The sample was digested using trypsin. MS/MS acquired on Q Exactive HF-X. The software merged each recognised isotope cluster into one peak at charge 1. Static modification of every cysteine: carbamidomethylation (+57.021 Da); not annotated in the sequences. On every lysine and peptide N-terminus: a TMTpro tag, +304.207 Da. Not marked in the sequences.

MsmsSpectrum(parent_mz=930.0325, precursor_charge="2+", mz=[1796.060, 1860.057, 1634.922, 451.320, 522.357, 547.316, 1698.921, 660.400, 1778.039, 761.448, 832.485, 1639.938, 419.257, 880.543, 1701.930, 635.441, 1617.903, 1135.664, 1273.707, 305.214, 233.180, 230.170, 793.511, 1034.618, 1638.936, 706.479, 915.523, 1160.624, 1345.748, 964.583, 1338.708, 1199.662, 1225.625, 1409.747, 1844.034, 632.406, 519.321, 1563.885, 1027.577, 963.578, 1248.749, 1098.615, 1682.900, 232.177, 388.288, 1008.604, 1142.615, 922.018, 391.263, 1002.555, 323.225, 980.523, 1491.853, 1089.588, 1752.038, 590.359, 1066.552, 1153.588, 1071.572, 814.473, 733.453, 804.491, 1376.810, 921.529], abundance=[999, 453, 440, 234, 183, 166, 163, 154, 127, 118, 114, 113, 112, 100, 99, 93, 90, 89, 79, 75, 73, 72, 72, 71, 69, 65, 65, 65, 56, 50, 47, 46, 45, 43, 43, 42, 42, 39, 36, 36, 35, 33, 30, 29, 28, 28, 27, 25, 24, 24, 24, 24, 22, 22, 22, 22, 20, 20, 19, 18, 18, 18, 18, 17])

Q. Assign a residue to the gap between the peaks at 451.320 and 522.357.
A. The gap equals 71.037 and corresponds to alanine (A), which has a residue mass of 71.037.

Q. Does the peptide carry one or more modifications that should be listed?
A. Yes, this peptide has oxidation on M6.

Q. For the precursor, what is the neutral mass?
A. The expression (m/z − 1.00728) × 2 evaluates to 1858.050 Da.

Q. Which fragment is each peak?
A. [(451.320, "y_1 +K"), (522.357, "y_2 +A"), (635.441, "y_3 +L"), (706.479, "y_4 +A"), (793.511, "y_5 +S"), (880.543, "y_6 +S"), (1027.577, "y_7 +M[Oxidation]"), (1098.615, "y_8 +A"), (1199.662, "y_9 +T"), (419.257, "b_1 +N"), (547.316, "b_2 +Q"), (660.400, "b_3 +L"), (761.448, "b_4 +T"), (832.485, "b_5 +A"), (1066.552, "b_7 +M[Oxidation]S"), (1153.588, "b_8 +S"), (963.578, "y_7-CH4SO"), (1034.618, "y_8-CH4SO"), (1135.664, "y_9-CH4SO"), (1248.749, "y_10-CH4SO"), (1376.810, "y_11-CH4SO"), (814.473, "b_5-H2O"), (915.523, "b_6-CH4SO"), (1002.555, "b_7-CH4SO"), (1089.588, "b_8-CH4SO"), (1160.624, "b_9-CH4SO"), (1273.707, "b_10-CH4SO"), (391.263, "a_1"), (519.321, "a_2"), (632.406, "a_3"), (733.453, "a_4"), (804.491, "a_5"), (305.214, "intact tag")]

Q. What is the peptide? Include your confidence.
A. NQLTAM[Oxidation]SSALAK (prob. 99%)

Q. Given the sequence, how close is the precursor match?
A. That is an error of +1.4 ppm, since the calculated m/z is 930.0312.

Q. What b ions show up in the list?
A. b1, b2, b3, b4, b5, b7 and b8.